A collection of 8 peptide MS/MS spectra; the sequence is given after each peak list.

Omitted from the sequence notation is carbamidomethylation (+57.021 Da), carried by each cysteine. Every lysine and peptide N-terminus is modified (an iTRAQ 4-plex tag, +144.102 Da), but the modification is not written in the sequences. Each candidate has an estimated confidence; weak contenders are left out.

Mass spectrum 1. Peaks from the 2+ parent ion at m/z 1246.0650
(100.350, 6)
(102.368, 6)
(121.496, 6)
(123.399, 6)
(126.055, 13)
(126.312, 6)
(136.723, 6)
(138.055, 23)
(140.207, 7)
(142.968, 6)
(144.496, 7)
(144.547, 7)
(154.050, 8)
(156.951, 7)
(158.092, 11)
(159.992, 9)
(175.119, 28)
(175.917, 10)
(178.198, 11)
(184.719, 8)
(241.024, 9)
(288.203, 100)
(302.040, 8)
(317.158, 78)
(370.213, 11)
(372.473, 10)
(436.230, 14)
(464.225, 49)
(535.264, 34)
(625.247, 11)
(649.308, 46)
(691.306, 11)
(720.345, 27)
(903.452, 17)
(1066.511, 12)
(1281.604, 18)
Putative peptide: GDFANANNFDNTYGQVSEDLR (0.99)
Fragment matches: 175.119 [y1] | 288.203 [y2] | 903.452 [y8] | 1066.511 [y9] | 1281.604 [y11] | 317.158 [b2] | 464.225 [b3] | 535.264 [b4] | 649.308 [b5] | 720.345 [b6] | 158.092 [y1-NH3] | 436.230 [a3]

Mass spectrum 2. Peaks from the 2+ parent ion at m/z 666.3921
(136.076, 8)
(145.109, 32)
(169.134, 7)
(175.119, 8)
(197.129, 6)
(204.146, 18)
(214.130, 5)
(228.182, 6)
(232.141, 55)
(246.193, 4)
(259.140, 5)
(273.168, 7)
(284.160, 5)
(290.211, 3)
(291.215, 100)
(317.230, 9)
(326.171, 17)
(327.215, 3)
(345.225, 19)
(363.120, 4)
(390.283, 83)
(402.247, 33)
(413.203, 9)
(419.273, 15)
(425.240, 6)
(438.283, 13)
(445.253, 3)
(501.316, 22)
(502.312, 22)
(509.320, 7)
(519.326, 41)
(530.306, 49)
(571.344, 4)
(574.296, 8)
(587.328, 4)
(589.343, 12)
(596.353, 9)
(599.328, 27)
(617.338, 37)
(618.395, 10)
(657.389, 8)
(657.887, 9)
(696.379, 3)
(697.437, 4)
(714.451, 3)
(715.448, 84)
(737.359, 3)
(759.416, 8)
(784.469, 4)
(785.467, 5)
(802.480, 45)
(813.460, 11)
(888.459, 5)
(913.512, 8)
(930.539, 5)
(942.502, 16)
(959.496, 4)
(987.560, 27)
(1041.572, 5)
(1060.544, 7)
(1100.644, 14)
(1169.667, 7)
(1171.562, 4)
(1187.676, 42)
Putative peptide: SLGQSPVEVK (0.99)
Fragment matches: 291.215 [y1] | 390.283 [y2] | 519.326 [y3] | 618.395 [y4] | 715.448 [y5] | 802.480 [y6] | 930.539 [y7] | 987.560 [y8] | 1100.644 [y9] | 232.141 [b1] | 345.225 [b2] | 402.247 [b3] | 530.306 [b4] | 617.338 [b5] | 813.460 [b7] | 942.502 [b8] | 1041.572 [b9] | 501.316 [y3-H2O] | 697.437 [y5-H2O] | 784.469 [y6-H2O] | 913.512 [y7-NH3] | 327.215 [b2-H2O] | 599.328 [b5-H2O] | 696.379 [b6-H2O] | 204.146 [a1] | 317.230 [a2] | 502.312 [a4] | 589.343 [a5] | 785.467 [a7] | 657.389 [precursor-H2O^2+] | 169.134 [int PV-CO] | 197.129 [int PV] | 284.160 [int SPV] | 326.171 [int PVE] | 413.203 [int SPVE] | 425.240 [int PVEV] | 145.109 [intact tag] | 657.887 [precursor-H2O^2+ M+1]

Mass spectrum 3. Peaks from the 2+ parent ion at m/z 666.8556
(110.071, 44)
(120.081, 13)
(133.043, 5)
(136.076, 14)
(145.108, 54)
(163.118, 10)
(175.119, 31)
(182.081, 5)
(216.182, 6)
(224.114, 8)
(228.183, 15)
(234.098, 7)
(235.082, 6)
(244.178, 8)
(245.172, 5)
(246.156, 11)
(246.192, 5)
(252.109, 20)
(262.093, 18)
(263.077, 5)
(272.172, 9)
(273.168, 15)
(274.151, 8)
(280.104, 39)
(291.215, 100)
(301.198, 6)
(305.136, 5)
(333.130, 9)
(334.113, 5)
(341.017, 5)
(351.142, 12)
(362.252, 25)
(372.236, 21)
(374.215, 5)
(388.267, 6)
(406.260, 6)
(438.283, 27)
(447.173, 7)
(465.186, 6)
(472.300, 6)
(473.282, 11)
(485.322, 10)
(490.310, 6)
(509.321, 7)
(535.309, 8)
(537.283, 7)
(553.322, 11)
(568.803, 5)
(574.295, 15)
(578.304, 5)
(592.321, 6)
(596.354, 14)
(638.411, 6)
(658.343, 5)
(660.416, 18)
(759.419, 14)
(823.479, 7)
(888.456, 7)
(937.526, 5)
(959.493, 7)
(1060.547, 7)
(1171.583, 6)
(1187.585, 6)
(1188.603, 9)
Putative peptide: QTAEYSAFK (0.99)
Fragment matches: 291.215 [y1] | 438.283 [y2] | 509.321 [y3] | 596.354 [y4] | 759.419 [y5] | 888.456 [y6] | 959.493 [y7] | 1060.547 [y8] | 273.168 [b1] | 374.215 [b2] | 574.295 [b4] | 245.172 [a1] | 658.343 [precursor-NH3^2+] | 120.081 [imm. F] | 136.076 [imm. Y] | 145.108 [intact tag]

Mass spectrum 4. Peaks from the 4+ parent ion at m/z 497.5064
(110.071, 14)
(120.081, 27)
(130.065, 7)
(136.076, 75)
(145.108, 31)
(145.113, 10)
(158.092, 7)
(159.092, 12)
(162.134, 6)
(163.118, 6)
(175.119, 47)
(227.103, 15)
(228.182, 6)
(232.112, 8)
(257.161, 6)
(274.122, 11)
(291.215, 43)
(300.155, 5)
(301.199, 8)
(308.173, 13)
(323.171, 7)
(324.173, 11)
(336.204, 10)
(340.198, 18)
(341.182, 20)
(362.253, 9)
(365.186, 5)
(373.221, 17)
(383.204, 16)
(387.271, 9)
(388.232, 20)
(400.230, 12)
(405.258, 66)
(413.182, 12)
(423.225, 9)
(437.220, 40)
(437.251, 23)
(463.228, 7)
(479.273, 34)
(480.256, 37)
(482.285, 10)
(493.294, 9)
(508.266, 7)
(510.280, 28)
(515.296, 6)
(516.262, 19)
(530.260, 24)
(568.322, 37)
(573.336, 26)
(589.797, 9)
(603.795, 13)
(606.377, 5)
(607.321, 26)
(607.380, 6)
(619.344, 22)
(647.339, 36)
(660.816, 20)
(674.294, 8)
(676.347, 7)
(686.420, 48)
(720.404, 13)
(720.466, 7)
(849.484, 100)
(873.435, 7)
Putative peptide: LDHHPEWFNVYNK (0.99)
Fragment matches: 291.215 [y1] | 405.258 [y2] | 568.322 [y3] | 373.221 [b2] | 510.280 [b3] | 647.339 [b4] | 324.173 [b4^2+] | 873.435 [b6] | 437.220 [b6^2+] | 530.260 [b7^2+] | 603.795 [b8^2+] | 660.816 [b9^2+] | 388.232 [y2-NH3] | 482.285 [a3] | 619.344 [a4] | 227.103 [int PE] | 413.182 [int PEW] | 674.294 [int PEWFN] | 110.071 [imm. H] | 120.081 [imm. F] | 136.076 [imm. Y] | 159.092 [imm. W] | 145.108 [intact tag]

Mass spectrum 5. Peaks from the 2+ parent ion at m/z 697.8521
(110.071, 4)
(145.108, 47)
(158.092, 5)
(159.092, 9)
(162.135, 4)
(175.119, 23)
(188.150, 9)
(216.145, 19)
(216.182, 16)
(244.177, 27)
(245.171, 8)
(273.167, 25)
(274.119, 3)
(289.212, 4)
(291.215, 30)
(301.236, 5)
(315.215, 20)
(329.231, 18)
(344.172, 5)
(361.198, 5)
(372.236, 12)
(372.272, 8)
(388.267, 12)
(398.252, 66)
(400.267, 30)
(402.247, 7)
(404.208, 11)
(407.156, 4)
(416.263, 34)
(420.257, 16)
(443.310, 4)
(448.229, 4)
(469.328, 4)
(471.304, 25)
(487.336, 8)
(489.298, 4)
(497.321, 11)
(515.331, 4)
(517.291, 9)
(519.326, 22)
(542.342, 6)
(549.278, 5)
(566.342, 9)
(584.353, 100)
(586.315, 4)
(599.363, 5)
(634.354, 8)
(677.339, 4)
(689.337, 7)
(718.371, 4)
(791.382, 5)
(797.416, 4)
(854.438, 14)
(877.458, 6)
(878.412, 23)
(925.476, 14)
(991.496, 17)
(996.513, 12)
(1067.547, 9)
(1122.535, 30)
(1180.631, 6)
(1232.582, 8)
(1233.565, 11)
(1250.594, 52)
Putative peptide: QMLSNQTSWR (0.99)
Fragment matches: 175.119 [y1] | 361.198 [y2] | 448.229 [y3] | 549.278 [y4] | 677.339 [y5] | 791.382 [y6] | 878.412 [y7] | 991.496 [y8] | 1122.535 [y9] | 273.167 [b1] | 404.208 [b2] | 517.291 [b3] | 718.371 [b5] | 158.092 [y1-NH3] | 344.172 [y2-NH3] | 586.315 [b4-H2O] | 245.171 [a1] | 489.298 [a3] | 689.337 [precursor-NH3^2+] | 159.092 [imm. W] | 145.108 [intact tag]

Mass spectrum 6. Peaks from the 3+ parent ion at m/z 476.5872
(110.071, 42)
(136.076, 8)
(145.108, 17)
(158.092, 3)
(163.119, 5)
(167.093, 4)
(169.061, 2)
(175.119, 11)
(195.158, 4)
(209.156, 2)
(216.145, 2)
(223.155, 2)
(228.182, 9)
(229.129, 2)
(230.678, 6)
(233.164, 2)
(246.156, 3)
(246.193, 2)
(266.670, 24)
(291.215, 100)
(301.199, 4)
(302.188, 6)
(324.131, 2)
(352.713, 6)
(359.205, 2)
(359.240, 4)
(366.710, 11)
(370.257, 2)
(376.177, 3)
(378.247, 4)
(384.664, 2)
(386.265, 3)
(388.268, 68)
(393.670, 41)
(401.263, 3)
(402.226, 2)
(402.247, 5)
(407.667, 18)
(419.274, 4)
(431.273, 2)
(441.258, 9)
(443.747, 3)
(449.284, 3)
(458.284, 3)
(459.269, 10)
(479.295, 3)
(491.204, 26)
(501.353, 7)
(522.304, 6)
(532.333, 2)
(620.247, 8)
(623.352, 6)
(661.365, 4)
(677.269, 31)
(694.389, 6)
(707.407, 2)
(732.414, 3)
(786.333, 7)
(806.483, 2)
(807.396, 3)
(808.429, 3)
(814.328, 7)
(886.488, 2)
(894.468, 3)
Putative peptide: ACDEGHIIPK (0.99)
Fragment matches: 291.215 [y1] | 388.268 [y2] | 501.353 [y3] | 216.145 [b1] | 376.177 [b2] | 491.204 [b3] | 620.247 [b4] | 677.269 [b5] | 814.328 [b6] | 407.667 [b6^2+] | 370.257 [y2-H2O] | 786.333 [a6] | 324.131 [int EGH] | 110.071 [imm. H] | 145.108 [intact tag]

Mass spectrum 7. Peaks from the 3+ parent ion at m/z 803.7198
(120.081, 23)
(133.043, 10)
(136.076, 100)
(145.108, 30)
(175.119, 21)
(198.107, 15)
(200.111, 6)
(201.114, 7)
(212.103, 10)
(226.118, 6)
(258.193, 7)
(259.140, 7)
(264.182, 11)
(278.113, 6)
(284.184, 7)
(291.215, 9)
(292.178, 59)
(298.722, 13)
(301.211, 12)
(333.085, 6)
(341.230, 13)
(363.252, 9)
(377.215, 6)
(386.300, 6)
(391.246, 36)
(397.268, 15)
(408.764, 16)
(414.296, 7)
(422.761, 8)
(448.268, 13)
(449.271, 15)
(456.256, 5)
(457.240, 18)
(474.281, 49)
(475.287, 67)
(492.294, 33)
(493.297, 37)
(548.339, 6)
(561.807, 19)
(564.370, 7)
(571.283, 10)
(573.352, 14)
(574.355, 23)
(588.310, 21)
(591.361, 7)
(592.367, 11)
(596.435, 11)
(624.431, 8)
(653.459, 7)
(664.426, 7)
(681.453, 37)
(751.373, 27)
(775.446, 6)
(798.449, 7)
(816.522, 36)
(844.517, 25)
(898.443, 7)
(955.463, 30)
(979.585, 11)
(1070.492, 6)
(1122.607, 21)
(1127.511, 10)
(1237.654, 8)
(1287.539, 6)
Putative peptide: RIPLGYYDCGDGFYNPTTR (0.99)
Fragment matches: 175.119 [y1] | 377.215 [y3] | 588.310 [y5] | 751.373 [y6] | 898.443 [y7] | 955.463 [y8] | 1070.492 [y9] | 1127.511 [y10] | 1287.539 [y11] | 301.211 [b1] | 414.296 [b2] | 624.431 [b4] | 681.453 [b5] | 341.230 [b5^2+] | 844.517 [b6] | 422.761 [b6^2+] | 1122.607 [b8] | 561.807 [b8^2+] | 259.140 [y2-NH3] | 456.256 [y4-H2O] | 457.240 [y4-NH3] | 571.283 [y5-NH3] | 397.268 [b2-NH3] | 664.426 [b5-NH3] | 386.300 [a2] | 596.435 [a4] | 653.459 [a5] | 816.522 [a6] | 212.103 [int NP] | 278.113 [int YN] | 333.085 [int DCG] | 120.081 [imm. F] | 133.043 [imm. C(cam)] | 136.076 [imm. Y] | 145.108 [intact tag]

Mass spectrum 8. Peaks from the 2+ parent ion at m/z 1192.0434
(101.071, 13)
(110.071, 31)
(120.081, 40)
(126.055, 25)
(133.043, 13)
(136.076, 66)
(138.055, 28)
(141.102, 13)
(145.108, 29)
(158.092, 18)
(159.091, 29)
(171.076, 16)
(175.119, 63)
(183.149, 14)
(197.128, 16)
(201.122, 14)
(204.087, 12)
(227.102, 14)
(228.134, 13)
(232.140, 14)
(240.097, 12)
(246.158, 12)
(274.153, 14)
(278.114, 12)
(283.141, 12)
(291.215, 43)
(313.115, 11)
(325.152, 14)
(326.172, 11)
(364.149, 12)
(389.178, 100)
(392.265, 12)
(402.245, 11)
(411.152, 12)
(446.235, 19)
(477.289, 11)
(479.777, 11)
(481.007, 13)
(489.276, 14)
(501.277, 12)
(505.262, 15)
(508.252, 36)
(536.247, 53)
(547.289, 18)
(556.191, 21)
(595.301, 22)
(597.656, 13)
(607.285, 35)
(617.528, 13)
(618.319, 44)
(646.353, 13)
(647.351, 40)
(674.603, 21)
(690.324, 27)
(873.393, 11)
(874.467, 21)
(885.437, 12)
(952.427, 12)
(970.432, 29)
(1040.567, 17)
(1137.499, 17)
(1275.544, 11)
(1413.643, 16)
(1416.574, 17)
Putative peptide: EDFATFDYILCMDESNLR (0.99)
Fragment matches: 175.119 [y1] | 402.245 [y3] | 489.276 [y4] | 618.319 [y5] | 1137.499 [y9] | 1413.643 [y11] | 274.153 [b1] | 389.178 [b2] | 536.247 [b3] | 607.285 [b4] | 970.432 [b7] | 158.092 [y1-NH3] | 690.324 [b5-H2O] | 246.158 [a1] | 508.252 [a3] | 228.134 [int NL] | 364.149 [int TFD] | 505.262 [int DYIL] | 120.081 [imm. F] | 133.043 [imm. C(cam)] | 136.076 [imm. Y] | 145.108 [intact tag]

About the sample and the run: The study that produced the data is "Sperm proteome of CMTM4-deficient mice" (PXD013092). Species sampled: Mus musculus. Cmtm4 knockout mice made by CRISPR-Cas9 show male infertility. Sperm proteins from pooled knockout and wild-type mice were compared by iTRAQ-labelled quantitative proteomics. Recorded for this sample: material: sperm; itraq mix: Cmtm4 knockout and wild type. Protein cleavage by trypsin. Data were collected on Q Exactive.